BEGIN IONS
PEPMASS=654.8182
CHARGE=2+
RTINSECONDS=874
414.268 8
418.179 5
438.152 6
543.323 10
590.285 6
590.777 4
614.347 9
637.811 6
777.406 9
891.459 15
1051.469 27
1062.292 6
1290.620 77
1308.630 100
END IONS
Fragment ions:
414.268 y4
543.323 y5
614.347 y6
777.406 y7
891.459 y8
1051.469 y9
590.285 y10++
418.179 b3
Assignment: EKC(+57.02)NYAEIGPK - confident
Modified residues: carbamidomethylation on C3; Formula: C56H89N15O19S; Precursor mass error: +2.9 ppm; Matched intensity: 30%; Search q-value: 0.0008; Protein: Elicitin (P43SY_010850, A0AAD5Q2V7)

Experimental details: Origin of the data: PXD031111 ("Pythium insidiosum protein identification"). organism=Pythium sp. PV So7. Sample conditions: strain: Pi-S; material: cell-free culture filtrate; medium: Sabouraud dextrose broth; time: 7 days; treatment: 37 °C (body temperature). Peptides were generated by digestion with trypsin. Spectrometer: Bruker Daltonics micrOTOF series.